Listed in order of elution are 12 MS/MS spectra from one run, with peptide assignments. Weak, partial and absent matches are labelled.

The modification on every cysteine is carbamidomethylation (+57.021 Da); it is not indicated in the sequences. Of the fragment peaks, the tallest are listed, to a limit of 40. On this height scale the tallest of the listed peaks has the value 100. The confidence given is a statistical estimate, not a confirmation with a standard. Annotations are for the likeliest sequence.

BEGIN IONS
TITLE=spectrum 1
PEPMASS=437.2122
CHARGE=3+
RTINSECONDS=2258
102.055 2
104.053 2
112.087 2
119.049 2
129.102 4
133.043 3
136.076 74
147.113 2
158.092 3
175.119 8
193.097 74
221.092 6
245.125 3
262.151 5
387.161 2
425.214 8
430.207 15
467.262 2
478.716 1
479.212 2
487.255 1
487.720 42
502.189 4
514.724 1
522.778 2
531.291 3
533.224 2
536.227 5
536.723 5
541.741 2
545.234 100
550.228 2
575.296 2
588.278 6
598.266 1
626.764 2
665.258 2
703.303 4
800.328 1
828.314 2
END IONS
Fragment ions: 147.113 -> y1 +K | 467.262 -> y8^2 | 575.296 -> y10^2 +SE | 129.102 -> y1-H2O | 522.778 -> y9-H2O^2 | 133.043 -> a1 | 102.055 -> imm. E | 112.087 -> imm. R-NH3
Sequence: CSEAFVREPSK (0.90)
Elemental formula: C55H88N16O19S; Observed mass: 1308.615 Da

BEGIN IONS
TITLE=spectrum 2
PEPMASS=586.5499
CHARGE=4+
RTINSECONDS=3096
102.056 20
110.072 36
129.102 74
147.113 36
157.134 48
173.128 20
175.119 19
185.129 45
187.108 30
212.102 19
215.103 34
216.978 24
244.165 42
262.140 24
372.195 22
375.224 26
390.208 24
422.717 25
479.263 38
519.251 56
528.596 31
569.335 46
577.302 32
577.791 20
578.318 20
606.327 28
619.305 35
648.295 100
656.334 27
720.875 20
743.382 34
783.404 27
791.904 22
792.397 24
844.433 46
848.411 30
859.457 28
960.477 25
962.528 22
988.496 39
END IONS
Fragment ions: 175.119 -> y1 +R | 390.208 -> y3 +TN | 519.251 -> y4 +E | 648.295 -> y5 +E | 848.411 -> y7 +SL | 656.334 -> b11^2 | 791.904 -> b14^2 +IAS | 372.195 -> y3-H2O | 102.056 -> imm. E | 110.072 -> imm. H
Sequence: HKQELTEKDTTIASLEETNR (0.90)
Elemental formula: C97H163N29O38; Observed mass: 2342.170 Da

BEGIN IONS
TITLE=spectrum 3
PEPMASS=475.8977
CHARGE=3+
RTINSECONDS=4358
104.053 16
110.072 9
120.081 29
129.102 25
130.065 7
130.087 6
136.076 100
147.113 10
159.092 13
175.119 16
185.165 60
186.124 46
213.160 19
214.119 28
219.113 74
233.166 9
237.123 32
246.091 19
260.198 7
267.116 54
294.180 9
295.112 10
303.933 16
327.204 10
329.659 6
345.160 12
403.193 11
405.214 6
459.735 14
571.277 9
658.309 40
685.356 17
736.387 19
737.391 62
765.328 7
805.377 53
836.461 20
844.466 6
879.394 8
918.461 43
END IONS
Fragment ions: 175.119 -> y1 +R | 571.277 -> y4 +CHV | 658.309 -> y5 +S | 329.659 -> y5^2 | 805.377 -> y6 +F | 403.193 -> y6^2 | 918.461 -> y7 +L | 459.735 -> y7^2 | 295.112 -> b2 +YM | 267.116 -> a2 | 185.165 -> int. VL-CO | 186.124 -> int. NV-CO | 213.160 -> int. VL | 214.119 -> int. NV | 246.091 -> int. MN | 327.204 -> int. NVL | 345.160 -> int. MNV | 104.053 -> imm. M | 110.072 -> imm. H | 120.081 -> imm. F | 136.076 -> imm. Y
Sequence: YMNVLFSCHVR (0.99)
Elemental formula: C63H96N18O16S2; Observed mass: 1424.671 Da

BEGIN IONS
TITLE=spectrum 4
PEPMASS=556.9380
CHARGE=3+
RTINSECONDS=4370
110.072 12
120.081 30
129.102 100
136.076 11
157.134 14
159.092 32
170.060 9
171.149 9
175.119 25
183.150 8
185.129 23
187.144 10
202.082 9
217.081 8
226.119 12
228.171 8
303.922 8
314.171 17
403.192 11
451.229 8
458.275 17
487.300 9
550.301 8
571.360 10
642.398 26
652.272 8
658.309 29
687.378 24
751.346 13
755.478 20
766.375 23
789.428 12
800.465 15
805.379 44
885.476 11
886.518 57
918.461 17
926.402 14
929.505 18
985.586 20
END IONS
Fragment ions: 175.119 -> y1 +R | 658.309 -> y5 | 805.379 -> y6 +F | 403.192 -> y6^2 | 918.461 -> y7 +L | 652.272 -> b5 | 751.346 -> b6 +V | 226.119 -> b2-H2O | 110.072 -> imm. H | 120.081 -> imm. F | 136.076 -> imm. Y
Sequence: DKYMNVLFSCHVR (0.90)
Elemental formula: C73H113N21O20S2; Observed mass: 1667.792 Da
Probably co-isolated: LAELEAALQR (2+), giving 185.129 -> b2 | 314.171 -> b3 | 487.300 -> y4 | 687.378 -> y6 | 800.465 -> y7 | 929.505 -> y8

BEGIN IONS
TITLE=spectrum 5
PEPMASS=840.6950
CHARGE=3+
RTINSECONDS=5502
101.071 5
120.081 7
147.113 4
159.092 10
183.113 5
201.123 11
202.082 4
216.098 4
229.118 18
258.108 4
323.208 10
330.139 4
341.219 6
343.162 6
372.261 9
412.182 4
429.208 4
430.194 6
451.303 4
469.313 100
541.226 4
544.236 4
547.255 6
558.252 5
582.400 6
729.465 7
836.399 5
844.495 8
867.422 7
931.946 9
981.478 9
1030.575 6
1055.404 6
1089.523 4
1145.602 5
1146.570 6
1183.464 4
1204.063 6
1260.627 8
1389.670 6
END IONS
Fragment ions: 1055.404 -> y8 | 1183.464 -> y9 +Q | 836.399 -> b7 | 547.255 -> b9^2 +QE | 101.071 -> imm. Q
Sequence: HQNQNTIQEMLQNCSDCLMR (0.60); alternatively none of these (0.40)
Observed mass: 2519.063 Da

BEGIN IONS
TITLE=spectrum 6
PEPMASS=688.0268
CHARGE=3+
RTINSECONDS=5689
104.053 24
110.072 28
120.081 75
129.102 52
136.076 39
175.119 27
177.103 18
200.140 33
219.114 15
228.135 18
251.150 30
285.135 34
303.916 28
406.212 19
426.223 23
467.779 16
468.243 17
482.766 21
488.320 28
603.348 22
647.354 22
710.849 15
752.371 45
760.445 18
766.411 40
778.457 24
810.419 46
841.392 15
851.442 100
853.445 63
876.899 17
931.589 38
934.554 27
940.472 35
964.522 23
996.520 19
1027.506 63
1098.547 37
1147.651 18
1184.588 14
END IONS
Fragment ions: 175.119 -> y1 +R | 488.320 -> y4 +LTV | 603.348 -> y5 +D | 766.411 -> y6 +Y | 853.445 -> y7 +S | 940.472 -> y8 +S | 1027.506 -> y9 +S | 1098.547 -> y10 +A | 285.135 -> b2 +FH | 752.371 -> b7 | 851.442 -> b8 +V | 426.223 -> b8^2 | 964.522 -> b9 +L | 482.766 -> b9^2 | 468.243 -> int. PLAAD | 110.072 -> imm. H | 120.081 -> imm. F | 136.076 -> imm. Y
Sequence: FHPLAADVLASSSYDLTVR (0.99)
Elemental formula: C93H144N24O29; Observed mass: 2061.059 Da

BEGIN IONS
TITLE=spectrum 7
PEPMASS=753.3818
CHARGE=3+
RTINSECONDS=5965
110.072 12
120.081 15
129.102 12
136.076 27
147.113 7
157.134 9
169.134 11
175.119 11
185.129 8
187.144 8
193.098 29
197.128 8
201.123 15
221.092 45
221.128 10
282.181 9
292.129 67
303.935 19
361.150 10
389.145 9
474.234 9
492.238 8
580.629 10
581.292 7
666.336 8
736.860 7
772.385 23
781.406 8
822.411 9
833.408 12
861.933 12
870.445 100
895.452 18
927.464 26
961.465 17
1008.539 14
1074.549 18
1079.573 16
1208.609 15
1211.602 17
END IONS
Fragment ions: 175.119 -> y1 +R | 492.238 -> y3 +MW | 833.408 -> y7 | 961.465 -> y8 +Q | 1074.549 -> y9 +L | 1211.602 -> y10 +H | 736.860 -> y12^2 +NF | 772.385 -> y13^2 +A | 870.445 -> y15^2 +PV | 927.464 -> y16^2 +N | 221.092 -> b2 +GY | 292.129 -> b3 +A | 861.933 -> y15-NH3^2 | 193.098 -> a2 | 157.134 -> int. AL-CO | 169.134 -> int. PV-CO | 185.129 -> int. AL | 197.128 -> int. PV | 666.336 -> int. PVANFH | 110.072 -> imm. H | 120.081 -> imm. F | 136.076 -> imm. Y
Sequence: GYALNPVANFHLQNGAVMWR (0.99)
Elemental formula: C103H152N30O26S; Observed mass: 2257.124 Da

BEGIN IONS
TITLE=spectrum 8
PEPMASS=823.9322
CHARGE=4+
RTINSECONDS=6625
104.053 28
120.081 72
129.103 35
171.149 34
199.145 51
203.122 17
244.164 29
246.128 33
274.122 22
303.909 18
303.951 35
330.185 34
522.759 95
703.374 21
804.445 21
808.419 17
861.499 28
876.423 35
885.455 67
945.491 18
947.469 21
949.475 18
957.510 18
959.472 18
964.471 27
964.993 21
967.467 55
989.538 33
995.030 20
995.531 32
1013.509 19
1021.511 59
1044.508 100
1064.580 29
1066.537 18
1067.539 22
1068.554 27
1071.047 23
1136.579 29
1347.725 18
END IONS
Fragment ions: 876.423 -> y7 | 947.469 -> y8 +A | 1044.508 -> y9 +P | 522.759 -> y9^2 | 967.467 -> b8 | 1347.725 -> b12 | 945.491 -> b17^2 | 995.030 -> b18^2 +V | 1068.554 -> b19^2 +F | 129.103 -> y1-H2O | 964.993 -> y17-NH3^2 | 120.081 -> imm. F | 995.531 -> b18^2 isotope
Sequence: TYGFHFTIPALVVEKDAVFIPAGWDNEKK (0.90)
Elemental formula: C157H230N36O42; Observed mass: 3291.700 Da

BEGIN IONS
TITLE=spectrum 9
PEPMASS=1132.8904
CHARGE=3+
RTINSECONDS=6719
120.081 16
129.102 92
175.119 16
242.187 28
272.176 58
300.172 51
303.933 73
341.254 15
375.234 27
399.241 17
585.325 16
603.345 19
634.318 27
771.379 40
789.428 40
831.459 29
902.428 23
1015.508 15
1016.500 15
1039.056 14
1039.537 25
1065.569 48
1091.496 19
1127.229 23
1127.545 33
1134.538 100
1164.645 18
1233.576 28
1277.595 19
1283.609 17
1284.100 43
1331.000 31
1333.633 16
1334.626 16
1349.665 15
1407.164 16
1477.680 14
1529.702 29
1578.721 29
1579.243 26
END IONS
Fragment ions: 175.119 -> y1 +R | 375.234 -> y3 +SI | 634.318 -> y6 +SGD | 771.379 -> y7 +H | 902.428 -> y8 +M | 1015.508 -> y9 +L | 1277.595 -> y11 +FD | 1283.609 -> y23^2 | 242.187 -> b2 +IK | 341.254 -> b3 +V | 585.325 -> b5 +DE | 831.459 -> b7 +FV | 1016.500 -> b18-NH3^2 | 1127.229 -> prec-NH3^3 | 120.081 -> imm. F | 1284.100 -> y23^2 isotope
Sequence: IKVDEFVTGNLSFDQINQAFDLMHSGDSIR (0.90)
Elemental formula: C149H230N40O49S; Observed mass: 3395.649 Da

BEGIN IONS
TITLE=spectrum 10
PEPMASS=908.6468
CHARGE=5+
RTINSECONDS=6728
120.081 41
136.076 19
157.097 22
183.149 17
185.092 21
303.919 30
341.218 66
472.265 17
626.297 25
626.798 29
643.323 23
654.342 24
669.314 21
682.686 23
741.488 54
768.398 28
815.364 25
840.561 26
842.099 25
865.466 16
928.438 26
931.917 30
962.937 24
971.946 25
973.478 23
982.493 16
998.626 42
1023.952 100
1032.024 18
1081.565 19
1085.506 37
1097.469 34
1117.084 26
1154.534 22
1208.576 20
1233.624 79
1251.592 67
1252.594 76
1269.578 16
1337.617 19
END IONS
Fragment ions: 1269.578 -> y10 | 931.917 -> y15^2 | 1023.952 -> y17^2 +PS | 654.342 -> b12^2 | 768.398 -> b14^2 +LD | 982.493 -> b18^2 | 1032.024 -> b19^2 +V | 1081.565 -> b20^2 +V | 1117.084 -> b21^2 +A | 973.478 -> b18-H2O^2 | 120.081 -> imm. F | 136.076 -> imm. Y
Sequence: MKQHAAVLEEGILDPETTVVAIFPSPMMYAGPTEVQWHCR (0.90)
Elemental formula: C202H312N52O59S4; Observed mass: 4538.198 Da

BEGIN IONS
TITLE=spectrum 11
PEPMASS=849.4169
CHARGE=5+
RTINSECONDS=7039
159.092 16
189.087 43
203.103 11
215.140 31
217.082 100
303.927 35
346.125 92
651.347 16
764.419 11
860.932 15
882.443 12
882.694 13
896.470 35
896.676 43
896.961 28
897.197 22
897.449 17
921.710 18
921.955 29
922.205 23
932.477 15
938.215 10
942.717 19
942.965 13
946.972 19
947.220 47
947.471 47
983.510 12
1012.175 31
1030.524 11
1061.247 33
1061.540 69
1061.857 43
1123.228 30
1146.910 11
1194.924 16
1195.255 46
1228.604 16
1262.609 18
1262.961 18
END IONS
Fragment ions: 651.347 -> y5 | 764.419 -> y6 +I | 1030.524 -> y8 +EH | 932.477 -> y15^2 | 896.470 -> y22^3 | 1012.175 -> y25^3 +SFL | 1123.228 -> y27^3 +WF | 1146.910 -> y28^3 +A | 1194.924 -> y30^3 +GS | 1228.604 -> y31^3 +T | 217.082 -> b2 +SE | 346.125 -> b3 +E | 189.087 -> a2 | 159.092 -> imm. W | 1195.255 -> y30^3 isotope
Sequence: SEEITTGSAWFSFLESHNKLDKDNLSYIEHIFEISR (0.90)
Elemental formula: C191H284N48O62; Observed mass: 4242.048 Da

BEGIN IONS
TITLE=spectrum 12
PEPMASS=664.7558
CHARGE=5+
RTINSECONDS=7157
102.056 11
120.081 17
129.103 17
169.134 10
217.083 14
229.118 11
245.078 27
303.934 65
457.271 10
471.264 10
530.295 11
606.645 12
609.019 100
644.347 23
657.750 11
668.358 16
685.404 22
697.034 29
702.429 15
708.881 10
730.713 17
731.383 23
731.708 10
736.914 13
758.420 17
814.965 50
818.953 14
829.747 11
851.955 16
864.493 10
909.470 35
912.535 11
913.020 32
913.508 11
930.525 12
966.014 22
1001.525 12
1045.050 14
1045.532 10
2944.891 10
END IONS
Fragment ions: 736.914 -> y13^2 | 851.955 -> y15^2 +TE | 909.470 -> y16^2 +D | 606.645 -> y16^3 | 966.014 -> y17^2 +L | 644.347 -> y17^3 | 1001.525 -> y18^2 +A | 1045.050 -> y19^2 +S | 697.034 -> y19^3 | 730.713 -> y20^3 +T | 702.429 -> b6 | 930.525 -> b8 +LD | 530.295 -> b9^2 +E | 731.383 -> b20^3 | 471.264 -> y4-H2O | 685.404 -> b6-NH3 | 912.535 -> b8-H2O | 913.508 -> b8-NH3 | 102.056 -> imm. E
Sequence: QPHILLLDEATSALDTESEKVVQEALDKAR (0.90)
Elemental formula: C143H239N39O51; Observed mass: 3318.743 Da

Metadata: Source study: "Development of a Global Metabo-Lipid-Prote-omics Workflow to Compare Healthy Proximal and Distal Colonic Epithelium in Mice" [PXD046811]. Origin (species): Mus musculus. Experimental condition: genotype: wild type; health: healthy. Enzyme used for proteolysis: trypsin. Spectra were acquired by HCD fragmentation; the instrument was Q Exactive HF-X.